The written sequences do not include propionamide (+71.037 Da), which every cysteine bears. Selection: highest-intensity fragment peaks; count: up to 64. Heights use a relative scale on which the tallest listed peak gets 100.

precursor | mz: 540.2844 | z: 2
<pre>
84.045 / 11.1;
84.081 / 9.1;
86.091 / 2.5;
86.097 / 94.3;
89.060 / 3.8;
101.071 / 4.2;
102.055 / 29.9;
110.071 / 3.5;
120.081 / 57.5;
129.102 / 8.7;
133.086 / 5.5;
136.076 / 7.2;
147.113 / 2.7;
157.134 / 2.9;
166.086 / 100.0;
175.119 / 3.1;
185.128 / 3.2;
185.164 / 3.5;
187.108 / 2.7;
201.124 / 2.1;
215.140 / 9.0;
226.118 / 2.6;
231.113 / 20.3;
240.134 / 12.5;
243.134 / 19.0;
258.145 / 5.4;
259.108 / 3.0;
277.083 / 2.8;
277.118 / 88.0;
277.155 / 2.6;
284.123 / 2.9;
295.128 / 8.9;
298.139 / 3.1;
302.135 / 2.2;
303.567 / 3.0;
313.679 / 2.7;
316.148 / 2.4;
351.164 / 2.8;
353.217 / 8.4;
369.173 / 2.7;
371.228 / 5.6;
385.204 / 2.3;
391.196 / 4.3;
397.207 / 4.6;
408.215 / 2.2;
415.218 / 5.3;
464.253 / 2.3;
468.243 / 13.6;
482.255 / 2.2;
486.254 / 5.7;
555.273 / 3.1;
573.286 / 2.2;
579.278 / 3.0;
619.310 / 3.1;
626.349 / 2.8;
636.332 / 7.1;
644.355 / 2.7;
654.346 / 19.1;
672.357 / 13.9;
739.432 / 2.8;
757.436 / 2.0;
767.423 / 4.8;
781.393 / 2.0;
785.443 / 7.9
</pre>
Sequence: EKLDSVIEF
Estimated probability: 99%
PTMs: none; Calculated monoisotopic mass: 1078.5546 Da; Error: -0.4 ppm; Explained intensity: 80%; Bonds covered: 7 of 8; From protein: Adenylate kinase 2, mitochondrial (AK2, P08166); Specificity: one end was not made by the enzyme; Order taken from the database: E1-K2
Fragment assignments:
- imm E-H2O, 84.045
- imm K-NH3, 84.081
- imm L/I, 86.097
- a1+, 102.055
- imm F, 120.081
- y1+, 166.086
- SV internal, 187.108
- IE-CO internal, 215.140
- b2-H2O+, 240.134
- IE internal, 243.134
- b2+, 258.145
- y2-H2O+, 277.118
- DSV-H2O internal, 284.123
- y2+, 295.128
- LDS-H2O internal, 298.139
- DSV internal, 302.135
- LDS internal, 316.148
- b3-H2O+, 353.217
- b3+, 371.228
- y3+, 408.215
- LDSV internal, 415.218
- b4-H2O+, 468.243
- b4+, 486.254
- b5-H2O+, 555.273
- b5+, 573.286
- b6-H2O+, 654.346
- b6+, 672.357
- b7-H2O+, 767.423
- b7+, 785.443

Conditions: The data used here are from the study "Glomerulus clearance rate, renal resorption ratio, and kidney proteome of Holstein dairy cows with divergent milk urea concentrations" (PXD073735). The sample material stems from Bos taurus. Sample details: strain: German Holstein; material: kidney cortex and medulla; medium: total mixed ration, 15% crude protein. enzyme=trypsin. Analysis was carried out on Q Exactive HF.